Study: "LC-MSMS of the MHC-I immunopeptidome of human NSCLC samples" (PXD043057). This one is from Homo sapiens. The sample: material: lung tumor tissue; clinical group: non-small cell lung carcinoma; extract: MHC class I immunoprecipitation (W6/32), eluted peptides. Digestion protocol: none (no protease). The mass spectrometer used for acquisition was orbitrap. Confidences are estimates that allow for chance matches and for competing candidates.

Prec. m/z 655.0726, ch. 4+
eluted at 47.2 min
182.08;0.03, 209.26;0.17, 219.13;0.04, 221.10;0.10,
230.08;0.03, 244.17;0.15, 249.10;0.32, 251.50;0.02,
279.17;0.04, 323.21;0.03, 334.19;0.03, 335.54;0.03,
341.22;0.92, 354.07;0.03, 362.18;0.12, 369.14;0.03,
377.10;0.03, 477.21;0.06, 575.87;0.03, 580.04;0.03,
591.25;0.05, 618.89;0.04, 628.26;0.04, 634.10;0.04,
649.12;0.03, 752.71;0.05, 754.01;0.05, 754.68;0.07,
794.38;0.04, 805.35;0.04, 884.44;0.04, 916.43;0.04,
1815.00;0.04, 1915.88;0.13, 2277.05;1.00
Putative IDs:
1. (pyro)-QHLDNVDQTGPKAWKGSTTNDPPK, probability 90%
Chemical formula: C113H173N33O39
Calculated mass: 2616.2568 Da
Precursor mass error: +1.7 ppm
Intensity explained: 75%
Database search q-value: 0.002
Taxon: Homo sapiens
Order not shown by the fragments: Q1-H2, V6-D7, Q8-K15, G16-D21, P23-K24
Marked peaks: a2 at 221.10; int. DN at 230.08; y2 at 244.17; b2 at 249.10; y3-H2O at 323.21; a3 at 334.19; y3 at 341.22; b3 at 362.18; b4 at 477.21; b5 at 591.25; y21^3 at 752.71; b7 at 805.35; y9 at 916.43; b21 at 2277.05